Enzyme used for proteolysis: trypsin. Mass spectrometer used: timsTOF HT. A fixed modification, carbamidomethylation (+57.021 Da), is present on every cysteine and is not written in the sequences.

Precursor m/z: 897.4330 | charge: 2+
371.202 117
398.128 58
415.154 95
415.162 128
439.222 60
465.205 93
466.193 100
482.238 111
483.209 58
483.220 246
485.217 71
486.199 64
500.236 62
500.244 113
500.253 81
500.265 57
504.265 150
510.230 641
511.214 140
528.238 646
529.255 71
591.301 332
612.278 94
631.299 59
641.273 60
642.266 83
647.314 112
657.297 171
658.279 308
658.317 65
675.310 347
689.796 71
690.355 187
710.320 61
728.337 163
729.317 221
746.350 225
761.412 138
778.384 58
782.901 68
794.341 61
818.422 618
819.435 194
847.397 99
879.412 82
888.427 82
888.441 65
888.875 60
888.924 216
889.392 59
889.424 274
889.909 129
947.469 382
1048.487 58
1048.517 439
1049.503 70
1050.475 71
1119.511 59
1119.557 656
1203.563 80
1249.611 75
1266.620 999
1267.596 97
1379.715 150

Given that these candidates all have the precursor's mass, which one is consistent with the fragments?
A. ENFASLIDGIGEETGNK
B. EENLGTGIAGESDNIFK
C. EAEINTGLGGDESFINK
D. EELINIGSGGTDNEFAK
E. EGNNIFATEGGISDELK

E - EGNNIFATEGGISDELK.

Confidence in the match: secure
Fragment matches: 398.128 (b4-NH3); 415.154 (b4); 500.244 (a5); 504.265 (y4); 510.230 (b5-H2O); 511.214 (b5-NH3); 528.238 (b5); 591.301 (y5); 647.314 (a6); 657.297 (b6-H2O); 658.279 (b6-NH3); 675.310 (b6); 690.355 (y13²⁺); 728.337 (b7-H2O); 729.317 (b7-NH3); 746.350 (b7); 761.412 (y7); 818.422 (y8); 847.397 (b8); 888.427 (parent-H2O²⁺); 888.924 (parent-NH3²⁺); 889.424 (parent-NH3²⁺+i); 947.469 (y9); 1048.517 (y10); 1119.557 (y11); 1203.563 (b12); 1249.611 (y12-NH3); 1266.620 (y12); 1379.715 (y13)